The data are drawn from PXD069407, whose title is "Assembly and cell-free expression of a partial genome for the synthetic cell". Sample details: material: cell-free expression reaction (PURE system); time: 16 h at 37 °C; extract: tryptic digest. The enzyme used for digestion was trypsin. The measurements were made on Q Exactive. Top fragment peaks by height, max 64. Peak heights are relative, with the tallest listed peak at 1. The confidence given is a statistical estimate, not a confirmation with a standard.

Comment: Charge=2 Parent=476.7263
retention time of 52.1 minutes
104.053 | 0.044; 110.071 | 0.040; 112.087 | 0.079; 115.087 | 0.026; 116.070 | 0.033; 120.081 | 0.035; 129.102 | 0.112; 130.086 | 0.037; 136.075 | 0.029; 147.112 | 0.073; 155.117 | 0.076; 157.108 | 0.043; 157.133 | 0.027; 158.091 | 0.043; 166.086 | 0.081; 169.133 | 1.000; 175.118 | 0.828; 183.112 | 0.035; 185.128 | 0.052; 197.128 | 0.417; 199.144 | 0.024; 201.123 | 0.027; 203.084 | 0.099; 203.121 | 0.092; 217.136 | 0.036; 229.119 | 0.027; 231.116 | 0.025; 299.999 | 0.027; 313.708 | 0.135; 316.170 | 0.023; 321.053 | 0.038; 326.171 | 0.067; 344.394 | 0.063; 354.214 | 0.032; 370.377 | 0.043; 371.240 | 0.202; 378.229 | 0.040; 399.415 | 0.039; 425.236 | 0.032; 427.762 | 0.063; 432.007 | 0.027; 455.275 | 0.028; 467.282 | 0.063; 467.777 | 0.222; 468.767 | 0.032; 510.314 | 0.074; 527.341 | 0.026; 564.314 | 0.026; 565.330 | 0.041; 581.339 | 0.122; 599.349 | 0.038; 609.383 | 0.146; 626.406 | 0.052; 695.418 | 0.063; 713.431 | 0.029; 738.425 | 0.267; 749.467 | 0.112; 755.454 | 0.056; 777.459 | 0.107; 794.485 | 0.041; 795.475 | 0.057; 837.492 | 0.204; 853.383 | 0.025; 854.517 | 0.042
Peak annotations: 104.053: M immonium, 129.102: y1-H2O, 130.086: y1-NH3, 147.112: y1, 203.121: a2, 231.116: b2, 853.383: y7
Assignment: VMVM[Oxidation]VDDK (prob. 90%)
Mods: oxidation on M4
Formula: C39H69N9O14S2
Bond coverage: 3 of 7
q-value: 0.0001
From protein: Glycine--tRNA ligase beta subunit (glyS, P67031)
Position in protein: 655-662
Neutral mass: 951.438 Da